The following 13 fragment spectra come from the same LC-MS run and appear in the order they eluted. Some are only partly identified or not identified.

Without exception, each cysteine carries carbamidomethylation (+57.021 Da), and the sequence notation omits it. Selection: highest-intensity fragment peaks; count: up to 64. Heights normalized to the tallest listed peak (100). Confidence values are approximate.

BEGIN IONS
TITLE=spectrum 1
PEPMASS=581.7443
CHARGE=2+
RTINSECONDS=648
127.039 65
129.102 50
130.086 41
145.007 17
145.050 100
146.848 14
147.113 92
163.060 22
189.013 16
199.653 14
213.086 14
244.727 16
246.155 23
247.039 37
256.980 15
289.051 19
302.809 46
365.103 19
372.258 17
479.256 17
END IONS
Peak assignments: none made
Suggested sequence: no confident match

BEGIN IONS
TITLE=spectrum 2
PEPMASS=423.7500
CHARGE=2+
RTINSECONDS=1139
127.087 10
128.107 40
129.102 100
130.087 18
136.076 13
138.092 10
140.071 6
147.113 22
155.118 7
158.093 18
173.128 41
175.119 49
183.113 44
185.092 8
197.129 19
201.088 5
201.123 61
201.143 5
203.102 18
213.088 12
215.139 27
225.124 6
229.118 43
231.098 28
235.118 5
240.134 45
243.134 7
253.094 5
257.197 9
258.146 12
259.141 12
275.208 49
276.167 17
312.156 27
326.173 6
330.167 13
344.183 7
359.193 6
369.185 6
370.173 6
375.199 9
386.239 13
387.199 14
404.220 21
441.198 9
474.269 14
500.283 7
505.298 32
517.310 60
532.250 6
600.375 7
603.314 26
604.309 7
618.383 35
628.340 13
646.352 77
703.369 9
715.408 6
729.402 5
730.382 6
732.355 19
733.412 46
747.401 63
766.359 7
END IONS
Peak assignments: 129.102 y1-H2O | 130.087 y1-NH3 | 147.113 y1 | 201.123 a2 | 229.118 b2 | 257.197 y2-H2O | 275.208 y2 | 312.156 DLT-H2O internal | 326.173 LTE-H2O internal | 330.167 DLT internal | 344.183 LTE internal | 359.193 TEK internal | 386.239 y3-H2O | 505.298 y4 | 600.375 y5-H2O | 618.383 y5 | 733.412 y6
Suggested sequence: IDLTEKK (fairly high, 90%)
Molecular formula: C37H67N9O13
Theoretical neutral mass: 845.4858 Da
Precursor mass error: -0.5 ppm
Bonds covered: 5 of 6
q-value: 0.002
Taxon: Proteus mirabilis
Probable second peptide in the scan: IEEVAER (2+), giving 175.119 y1 | 243.134 b2 | 375.199 y3 | 474.269 y4 | 603.314 y5 | 732.355 y6

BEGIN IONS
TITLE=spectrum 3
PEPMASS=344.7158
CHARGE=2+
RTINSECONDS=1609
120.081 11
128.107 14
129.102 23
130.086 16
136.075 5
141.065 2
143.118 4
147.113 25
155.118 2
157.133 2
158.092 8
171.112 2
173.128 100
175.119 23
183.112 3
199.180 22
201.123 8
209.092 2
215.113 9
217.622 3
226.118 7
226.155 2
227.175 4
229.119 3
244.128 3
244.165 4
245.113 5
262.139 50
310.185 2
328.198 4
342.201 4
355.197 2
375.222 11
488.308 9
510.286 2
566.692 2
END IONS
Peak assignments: none made
Suggested sequence: none found

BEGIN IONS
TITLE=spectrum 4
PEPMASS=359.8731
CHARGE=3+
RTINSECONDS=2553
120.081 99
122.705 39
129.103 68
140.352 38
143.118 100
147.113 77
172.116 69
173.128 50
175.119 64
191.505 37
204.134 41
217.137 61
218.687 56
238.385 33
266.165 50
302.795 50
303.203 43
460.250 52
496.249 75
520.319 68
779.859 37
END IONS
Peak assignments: 120.081 imm. F | 129.103 y1-H2O | 147.113 y1 | 266.165 y5++ | 460.250 b4
Suggested sequence: KFPSSAAKNK (low, 45%); alternatively something else (low, 55%)

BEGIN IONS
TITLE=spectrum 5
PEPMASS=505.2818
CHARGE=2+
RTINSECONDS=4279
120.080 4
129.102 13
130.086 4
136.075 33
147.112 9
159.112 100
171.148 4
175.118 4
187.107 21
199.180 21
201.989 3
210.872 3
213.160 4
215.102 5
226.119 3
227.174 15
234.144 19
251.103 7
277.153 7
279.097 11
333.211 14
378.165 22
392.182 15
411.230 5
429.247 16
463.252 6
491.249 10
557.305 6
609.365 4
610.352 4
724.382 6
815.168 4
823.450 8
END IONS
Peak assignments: none made
Suggested sequence: unidentified

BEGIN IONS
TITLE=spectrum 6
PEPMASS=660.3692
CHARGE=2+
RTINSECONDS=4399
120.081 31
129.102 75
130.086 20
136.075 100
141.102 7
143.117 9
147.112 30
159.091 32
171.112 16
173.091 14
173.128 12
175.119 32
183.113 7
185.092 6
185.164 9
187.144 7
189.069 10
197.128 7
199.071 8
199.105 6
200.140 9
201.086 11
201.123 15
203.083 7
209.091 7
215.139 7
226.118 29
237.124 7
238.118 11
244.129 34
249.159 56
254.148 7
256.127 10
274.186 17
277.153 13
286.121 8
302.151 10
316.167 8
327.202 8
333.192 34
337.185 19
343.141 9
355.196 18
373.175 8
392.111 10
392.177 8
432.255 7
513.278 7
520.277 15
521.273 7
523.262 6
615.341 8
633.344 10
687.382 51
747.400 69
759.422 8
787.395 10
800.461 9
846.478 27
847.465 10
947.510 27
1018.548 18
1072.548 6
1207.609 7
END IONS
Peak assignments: 129.102 y1-H2O | 130.086 y1-NH3 | 136.075 imm. Y | 147.112 y1 | 159.091 imm. W | 238.118 PAS-H2O internal | 249.159 a2 | 256.127 PAS internal | 277.153 b2 | 316.167 y2-NH3 | 333.192 y2 | 355.196 PASV internal | 392.177 b3 | 432.255 y3 | 520.277 b4 | 615.341 b5-H2O | 687.382 y6 | 800.461 y7
Suggested sequence: LYDKIPASVWK (fairly high, 85%); alternatively something else (very low, 15%)
Molecular formula: C64H98N14O16
Theoretical neutral mass: 1318.7285 Da
Precursor mass error: -3.5 ppm
Bonds covered: 7 of 10
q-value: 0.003
Taxon: Proteus mirabilis
Probable second peptide in the scan: IGMATVSGVEISR (2+), giving 171.112 b2 | 175.119 y1 | 302.151 b3 | 747.400 y7 | 947.510 y9 | 1018.548 y10

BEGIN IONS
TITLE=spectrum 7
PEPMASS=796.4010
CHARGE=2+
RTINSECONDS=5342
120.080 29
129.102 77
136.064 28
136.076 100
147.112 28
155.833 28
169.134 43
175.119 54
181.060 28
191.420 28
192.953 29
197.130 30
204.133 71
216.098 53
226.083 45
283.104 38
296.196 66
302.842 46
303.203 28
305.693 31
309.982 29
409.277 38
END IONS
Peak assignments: none made
Suggested sequence: no reliable match

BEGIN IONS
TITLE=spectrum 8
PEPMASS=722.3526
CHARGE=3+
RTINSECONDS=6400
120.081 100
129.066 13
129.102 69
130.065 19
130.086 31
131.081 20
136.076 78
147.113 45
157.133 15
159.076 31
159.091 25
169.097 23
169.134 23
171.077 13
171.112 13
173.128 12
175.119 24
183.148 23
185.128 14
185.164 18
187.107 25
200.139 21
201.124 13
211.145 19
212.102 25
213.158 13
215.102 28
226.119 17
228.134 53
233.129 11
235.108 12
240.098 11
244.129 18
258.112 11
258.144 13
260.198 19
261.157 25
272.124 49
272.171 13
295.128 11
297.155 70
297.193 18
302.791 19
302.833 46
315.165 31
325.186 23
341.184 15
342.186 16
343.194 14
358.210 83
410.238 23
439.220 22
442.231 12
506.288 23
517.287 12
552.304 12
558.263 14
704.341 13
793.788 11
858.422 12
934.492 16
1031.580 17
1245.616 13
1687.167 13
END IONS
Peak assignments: none made
Suggested sequence: unassigned

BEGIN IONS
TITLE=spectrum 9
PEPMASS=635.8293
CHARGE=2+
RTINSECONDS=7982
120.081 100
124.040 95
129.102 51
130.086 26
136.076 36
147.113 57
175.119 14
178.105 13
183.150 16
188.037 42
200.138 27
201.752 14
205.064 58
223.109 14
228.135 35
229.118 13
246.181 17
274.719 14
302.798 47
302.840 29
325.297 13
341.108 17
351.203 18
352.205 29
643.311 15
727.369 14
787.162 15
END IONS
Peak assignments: none made
Suggested sequence: unknown

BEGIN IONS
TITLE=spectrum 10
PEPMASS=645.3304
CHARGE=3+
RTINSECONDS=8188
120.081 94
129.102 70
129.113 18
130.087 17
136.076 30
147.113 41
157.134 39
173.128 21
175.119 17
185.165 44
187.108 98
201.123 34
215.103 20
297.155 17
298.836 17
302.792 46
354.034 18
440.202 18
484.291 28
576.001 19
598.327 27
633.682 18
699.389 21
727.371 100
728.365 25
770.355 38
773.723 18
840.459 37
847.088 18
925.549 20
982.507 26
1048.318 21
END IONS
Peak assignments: none made
Suggested sequence: no confident match
Some peaks fit a peptide that may have been co-isolated: RVLDNEIILVTCGSAFK (3+), giving 147.113 y1 | 484.291 b4 | 598.327 b5 | 727.371 b6 | 770.355 y7 | 840.459 b7 | 982.507 y9

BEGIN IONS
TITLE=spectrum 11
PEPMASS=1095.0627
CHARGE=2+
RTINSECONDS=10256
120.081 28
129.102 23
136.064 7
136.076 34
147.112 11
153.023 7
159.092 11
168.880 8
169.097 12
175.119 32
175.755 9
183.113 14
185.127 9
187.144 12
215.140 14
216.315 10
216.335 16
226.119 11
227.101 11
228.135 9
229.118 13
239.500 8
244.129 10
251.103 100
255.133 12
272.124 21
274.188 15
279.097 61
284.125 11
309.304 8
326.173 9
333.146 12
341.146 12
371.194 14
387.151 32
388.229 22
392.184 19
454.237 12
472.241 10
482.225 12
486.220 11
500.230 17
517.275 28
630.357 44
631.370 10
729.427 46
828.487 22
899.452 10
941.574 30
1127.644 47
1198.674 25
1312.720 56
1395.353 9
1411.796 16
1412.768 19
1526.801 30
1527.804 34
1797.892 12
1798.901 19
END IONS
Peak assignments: none made
Suggested sequence: no reliable match

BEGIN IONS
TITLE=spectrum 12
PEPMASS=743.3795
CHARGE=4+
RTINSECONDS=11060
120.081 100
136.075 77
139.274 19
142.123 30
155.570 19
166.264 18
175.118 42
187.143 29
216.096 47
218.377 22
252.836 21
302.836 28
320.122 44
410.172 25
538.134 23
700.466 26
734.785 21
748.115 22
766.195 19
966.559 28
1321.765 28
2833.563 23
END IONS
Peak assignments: none made
Suggested sequence: no peptide assigned

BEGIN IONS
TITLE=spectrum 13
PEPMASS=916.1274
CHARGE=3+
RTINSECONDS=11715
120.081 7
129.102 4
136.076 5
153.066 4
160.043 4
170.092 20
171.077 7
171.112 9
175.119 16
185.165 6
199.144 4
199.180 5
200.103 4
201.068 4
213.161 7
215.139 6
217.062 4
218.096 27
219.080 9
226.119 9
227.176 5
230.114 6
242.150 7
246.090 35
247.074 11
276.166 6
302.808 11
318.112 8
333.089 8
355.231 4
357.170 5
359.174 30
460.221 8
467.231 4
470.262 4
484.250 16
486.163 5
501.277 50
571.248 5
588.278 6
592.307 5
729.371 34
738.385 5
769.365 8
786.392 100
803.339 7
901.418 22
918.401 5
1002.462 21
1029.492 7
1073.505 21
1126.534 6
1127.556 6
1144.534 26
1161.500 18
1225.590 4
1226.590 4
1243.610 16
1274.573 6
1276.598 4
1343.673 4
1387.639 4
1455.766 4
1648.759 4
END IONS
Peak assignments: none made
Suggested sequence: no confident match

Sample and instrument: Organisms in this study: Candida albicans and Proteus mirabilis HI4320. Sample details: strain: HI4320; medium: KBM cell culture medium; treatment: none (unconditioned medium); time: 5 h. Digestion protease: trypsin. Acquisition instrument: Q Exactive HF.